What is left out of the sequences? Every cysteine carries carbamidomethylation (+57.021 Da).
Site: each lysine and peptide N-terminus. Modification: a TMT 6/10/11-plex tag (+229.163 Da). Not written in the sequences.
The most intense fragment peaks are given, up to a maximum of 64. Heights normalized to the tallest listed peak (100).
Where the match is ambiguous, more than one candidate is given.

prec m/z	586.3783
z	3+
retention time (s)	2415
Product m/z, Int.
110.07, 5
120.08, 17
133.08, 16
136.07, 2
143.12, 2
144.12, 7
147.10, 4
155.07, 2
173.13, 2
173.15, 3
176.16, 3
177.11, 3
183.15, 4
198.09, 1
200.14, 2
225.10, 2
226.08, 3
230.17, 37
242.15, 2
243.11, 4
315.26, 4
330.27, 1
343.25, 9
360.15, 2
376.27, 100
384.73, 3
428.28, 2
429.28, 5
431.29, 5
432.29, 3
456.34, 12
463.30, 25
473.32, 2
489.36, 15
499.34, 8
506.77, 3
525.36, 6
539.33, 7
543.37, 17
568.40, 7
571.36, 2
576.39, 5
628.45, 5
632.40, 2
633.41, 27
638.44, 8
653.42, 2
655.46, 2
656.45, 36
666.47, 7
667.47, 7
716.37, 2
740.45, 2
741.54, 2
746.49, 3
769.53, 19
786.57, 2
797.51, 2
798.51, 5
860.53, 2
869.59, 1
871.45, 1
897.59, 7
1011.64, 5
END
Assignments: 376.27 is y(1) | 230.17 is cleaved tag | 656.45 is b(4) | 633.41 is y(4) | 463.30 is y(2) | 769.53 is b(5) | 543.37 is b(3) | 456.34 is b(2) | 343.25 is b(1) | 638.44 is b(4)-H2O | 897.59 is b(6) | 525.36 is b(3)-H2O | 576.39 is y(3) | 628.45 is a(4) | 1011.64 is b(7) | 315.26 is a(1) | 243.11 is int. QN | 746.49 is y(5) | 860.53 is y(6) | 741.54 is a(5) | 242.15 is int. LQ | 869.59 is a(6)
Candidate: ILSLLQNLGISK
Confidence in the match: very high, 99%
Mods: only the fixed ones
Cleavages seen: 11 of 11
Observed mass: 1756.113 Da
Residues whose order the peaks leave open: none

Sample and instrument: They suggest casein labelled with tandem mass tags (TMT) and measured in four runs, possibly as a method or standard test. Proteins were subjected to digestion with trypsin. Fragmentation mode: HCD.